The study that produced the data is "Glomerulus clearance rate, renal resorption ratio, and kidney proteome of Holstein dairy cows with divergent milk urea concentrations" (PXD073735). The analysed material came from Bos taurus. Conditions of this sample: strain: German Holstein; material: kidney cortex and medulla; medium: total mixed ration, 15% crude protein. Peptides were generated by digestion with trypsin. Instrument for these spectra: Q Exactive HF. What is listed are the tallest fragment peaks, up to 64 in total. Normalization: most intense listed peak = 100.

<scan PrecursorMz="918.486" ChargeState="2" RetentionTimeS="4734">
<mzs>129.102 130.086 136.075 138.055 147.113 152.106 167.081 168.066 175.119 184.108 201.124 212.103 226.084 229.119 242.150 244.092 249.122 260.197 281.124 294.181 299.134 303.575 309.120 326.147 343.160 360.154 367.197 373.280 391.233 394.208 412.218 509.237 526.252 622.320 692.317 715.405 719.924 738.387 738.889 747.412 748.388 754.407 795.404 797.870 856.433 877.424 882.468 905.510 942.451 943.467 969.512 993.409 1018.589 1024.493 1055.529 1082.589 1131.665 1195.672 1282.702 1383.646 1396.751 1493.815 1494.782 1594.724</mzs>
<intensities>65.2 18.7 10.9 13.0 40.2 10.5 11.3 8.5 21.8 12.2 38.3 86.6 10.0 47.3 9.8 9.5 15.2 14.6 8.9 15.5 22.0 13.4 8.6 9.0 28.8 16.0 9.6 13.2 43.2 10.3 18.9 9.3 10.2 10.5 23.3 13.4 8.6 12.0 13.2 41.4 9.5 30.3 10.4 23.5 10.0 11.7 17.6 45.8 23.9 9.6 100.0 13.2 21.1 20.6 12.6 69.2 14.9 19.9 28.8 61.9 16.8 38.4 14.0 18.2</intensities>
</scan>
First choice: VENPNSLISQSFM(+15.99)LLK [99%]
PTMs: oxidation on M13 | Chemical formula: C81H134N20O26S | Calculated monoisotopic mass: 1834.9499 Da | Share of listed intensity explained: 63% | Backbone bonds with an ion: 12 of 15 | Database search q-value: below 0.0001 | Protein match: Ankyrin 3 (ANK3, A0AAA9RXF1) | Protein positions: 4114-4129 | Organism: Bos taurus | Neutral mass: 1834.957 Da | Order taken from the database: V1-E2, S11-M13
Fragment annotation: {"y1": 147.113, "y2": 260.197, "y3": 373.280, "y6": 754.407, "y7": 882.468, "y8": 969.512, "y9": 1082.589, "y10": 1195.672, "y11": 1282.702, "y12": 1396.751, "y13": 1493.815, "y13^2+": 747.412, "b2": 229.119, "b3": 343.160, "y1-H2O": 129.102, "y1-NH3": 130.086, "y8-CH4SO": 905.510, "y9-CH4SO": 1018.589, "y13-CH4SO^2+": 715.405, "y13-H2O^2+": 738.387, "y13-NH3^2+": 738.889, "a2": 201.124, "int(NP-CO)": 184.108, "int(NP)": 212.103, "int(EN-H2O)": 226.084, "int(EN)": 244.092, "int(PNS-H2O)": 281.124, "int(PNS)": 299.134, "int(NPN)": 326.147, "int(PNSL)": 412.218}